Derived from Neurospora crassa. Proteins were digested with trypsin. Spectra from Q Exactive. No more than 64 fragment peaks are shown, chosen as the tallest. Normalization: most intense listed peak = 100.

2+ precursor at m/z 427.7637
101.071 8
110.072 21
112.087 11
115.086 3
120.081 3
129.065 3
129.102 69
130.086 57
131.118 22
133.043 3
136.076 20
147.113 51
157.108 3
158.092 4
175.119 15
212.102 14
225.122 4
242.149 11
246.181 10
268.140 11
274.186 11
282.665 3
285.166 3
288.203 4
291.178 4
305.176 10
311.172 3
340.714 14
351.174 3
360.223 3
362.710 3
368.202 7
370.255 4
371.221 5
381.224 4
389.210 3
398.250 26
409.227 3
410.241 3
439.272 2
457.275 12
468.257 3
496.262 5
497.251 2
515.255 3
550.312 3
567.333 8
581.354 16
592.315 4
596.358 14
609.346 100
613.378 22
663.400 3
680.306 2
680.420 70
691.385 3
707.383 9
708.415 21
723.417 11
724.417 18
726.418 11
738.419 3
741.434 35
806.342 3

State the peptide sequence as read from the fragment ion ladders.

The precursor, m/z 427.7637 with charge state 2+, has neutral mass 853.513 Da.

y series from the C-terminal end, starting value H2O + H+ (19.018):
y1 147.113: +128.095 = K
y2 246.181: +99.068 = V
y3 360.223: +114.042 = N
y4 457.275: +97.052 = P
y5 613.378: +156.103 = R
y6 741.434: +128.056 = Q
Delta (MH+ - last y): 113.09 = L/I

The b series goes from the N-terminus, and its starting value is a proton (1.007):
b2 242.149: +241.142 = a gap that could be L/I + Q
b3 398.250: +156.101 = R
b5 609.346: +211.096 = a gap that could be N + P
b6 708.415: +99.069 = V
MH+ minus water minus the last b ion: 128.09 = K

Peptide matched to the spectrum: LQRPNVK, computed mass 853.513 Da. These steps cannot tell L from I.

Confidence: high
Peaks accounted for:
mz,ion
101.071,Imm-Q
112.087,Imm-R-NH3
129.102,y1-H2O
130.086,y1-NH3
147.113,y1
212.102,int PN
225.122,b2-NH3
242.149,b2
246.181,y2
285.166,int QR
305.176,b5²⁺
311.172,int PNV
360.223,y3
362.710,y6-NH3²⁺
368.202,int RPN
370.255,a3
371.221,y6²⁺
381.224,b3-NH3
398.250,b3
457.275,y4
496.262,int QRPN
581.354,a5
592.315,b5-NH3
609.346,b5
613.378,y5
680.420,a6
691.385,b6-NH3
708.415,b6
741.434,y6